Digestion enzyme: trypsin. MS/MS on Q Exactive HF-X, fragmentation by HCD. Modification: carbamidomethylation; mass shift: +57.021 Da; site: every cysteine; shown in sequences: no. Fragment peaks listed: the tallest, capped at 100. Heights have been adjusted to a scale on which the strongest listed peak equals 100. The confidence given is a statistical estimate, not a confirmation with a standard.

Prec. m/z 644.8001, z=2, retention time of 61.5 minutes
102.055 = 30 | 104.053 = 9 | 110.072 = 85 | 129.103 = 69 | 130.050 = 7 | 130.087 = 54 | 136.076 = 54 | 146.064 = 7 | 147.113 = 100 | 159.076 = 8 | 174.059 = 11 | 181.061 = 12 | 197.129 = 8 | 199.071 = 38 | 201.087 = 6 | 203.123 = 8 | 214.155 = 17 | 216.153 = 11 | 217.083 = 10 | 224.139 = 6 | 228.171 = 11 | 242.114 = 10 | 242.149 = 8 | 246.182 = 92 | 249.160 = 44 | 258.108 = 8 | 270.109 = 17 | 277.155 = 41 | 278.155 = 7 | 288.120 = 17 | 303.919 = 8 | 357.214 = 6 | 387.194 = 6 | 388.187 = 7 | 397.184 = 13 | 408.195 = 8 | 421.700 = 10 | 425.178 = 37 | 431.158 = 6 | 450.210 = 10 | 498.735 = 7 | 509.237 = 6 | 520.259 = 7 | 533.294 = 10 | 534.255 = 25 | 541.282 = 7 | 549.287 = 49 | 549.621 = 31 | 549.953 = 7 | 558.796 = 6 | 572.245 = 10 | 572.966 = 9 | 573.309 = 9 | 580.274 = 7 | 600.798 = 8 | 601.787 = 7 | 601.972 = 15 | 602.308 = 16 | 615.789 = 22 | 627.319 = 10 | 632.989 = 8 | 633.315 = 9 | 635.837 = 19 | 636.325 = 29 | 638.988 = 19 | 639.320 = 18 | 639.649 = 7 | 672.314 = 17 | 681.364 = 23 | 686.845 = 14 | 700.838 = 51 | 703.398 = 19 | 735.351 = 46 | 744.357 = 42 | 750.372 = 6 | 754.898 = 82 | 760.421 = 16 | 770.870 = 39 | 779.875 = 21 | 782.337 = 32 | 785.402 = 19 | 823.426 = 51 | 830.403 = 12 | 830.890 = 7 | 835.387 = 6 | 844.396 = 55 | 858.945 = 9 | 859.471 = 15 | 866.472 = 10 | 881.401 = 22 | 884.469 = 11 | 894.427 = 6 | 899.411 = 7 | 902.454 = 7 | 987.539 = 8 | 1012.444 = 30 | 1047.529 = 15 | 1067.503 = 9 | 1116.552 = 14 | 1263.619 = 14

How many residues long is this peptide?
The peptide is 12 residues long.

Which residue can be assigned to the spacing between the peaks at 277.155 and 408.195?
Taking the difference yields 131.040, in agreement with methionine (M), residue mass 131.040.

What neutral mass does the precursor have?
Subtract 1.00728 from the m/z and multiply the result by 2: 1287.586 Da.

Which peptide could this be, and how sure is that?
LYMVSDASGSMK
Chance of being right: 99%

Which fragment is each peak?
147.113: y1 | 129.103: y1-H2O | 130.087: y1-NH3 | 136.076: immonium Y | 249.160: a2 | 277.155: b2 | 782.337: y8 | 1012.444: y10 | 881.401: y9 | 104.053: immonium M | 408.195: b3 | 580.274: y6 | 278.155: y2 | 509.237: y5

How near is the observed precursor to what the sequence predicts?
The expected m/z is 644.7992, making the error +1.3 ppm.

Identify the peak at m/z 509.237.
The signal at m/z 509.237 is annotated y5: the last 5 residues (SGSMK), charge 1+.